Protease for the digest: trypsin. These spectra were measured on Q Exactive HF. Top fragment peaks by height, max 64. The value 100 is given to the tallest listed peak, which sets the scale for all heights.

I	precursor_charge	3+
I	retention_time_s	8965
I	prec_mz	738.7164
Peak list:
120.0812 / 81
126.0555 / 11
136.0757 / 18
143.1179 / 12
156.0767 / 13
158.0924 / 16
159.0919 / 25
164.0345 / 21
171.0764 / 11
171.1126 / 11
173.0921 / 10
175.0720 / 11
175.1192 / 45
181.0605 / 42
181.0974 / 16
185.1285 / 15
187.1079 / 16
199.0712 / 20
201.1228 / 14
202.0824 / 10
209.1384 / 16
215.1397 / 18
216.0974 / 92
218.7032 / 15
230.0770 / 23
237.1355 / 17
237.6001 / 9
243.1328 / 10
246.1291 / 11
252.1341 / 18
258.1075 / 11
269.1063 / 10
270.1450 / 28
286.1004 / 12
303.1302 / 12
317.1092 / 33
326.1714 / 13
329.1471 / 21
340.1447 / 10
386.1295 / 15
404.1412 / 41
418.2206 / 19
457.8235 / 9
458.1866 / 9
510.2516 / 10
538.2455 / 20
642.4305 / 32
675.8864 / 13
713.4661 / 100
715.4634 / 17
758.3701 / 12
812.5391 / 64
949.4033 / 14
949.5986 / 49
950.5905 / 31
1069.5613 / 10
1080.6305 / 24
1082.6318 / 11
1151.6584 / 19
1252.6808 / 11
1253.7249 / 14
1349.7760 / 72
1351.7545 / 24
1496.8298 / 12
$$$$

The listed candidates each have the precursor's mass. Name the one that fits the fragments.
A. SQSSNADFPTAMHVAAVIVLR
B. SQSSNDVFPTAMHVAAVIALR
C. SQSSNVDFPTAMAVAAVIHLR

B, which is SQSSNDVFPTAMHVAAVIALR.

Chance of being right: 0.99
Marked peaks: 120.0812 Imm-F; 143.1179 int(VA-CO); 158.0924 y(1)-NH3; 171.1126 int(VA); 173.0921 int(TA); 175.0720 int(SS); 175.1192 y(1); 185.1285 int(IA); 199.0712 b(2)-NH3; 202.0824 int(SN); 209.1384 int(HV-CO); 216.0974 b(2); 230.0770 int(ND); 237.1355 int(HV); 252.1341 int(PTA-H2O); 269.1063 int(MH); 270.1450 int(PTA); 286.1004 b(3)-NH3; 303.1302 b(3); 317.1092 int(SND); 329.1471 int(NDV); 340.1447 int(AMH); 404.1412 int(SSND); 538.2455 int(PTAMH); 642.4305 y(6); 713.4661 y(7); 812.5391 y(8); 949.5986 y(9); 1080.6305 y(10); 1151.6584 y(11); 1349.7760 y(13); 1496.8298 y(14)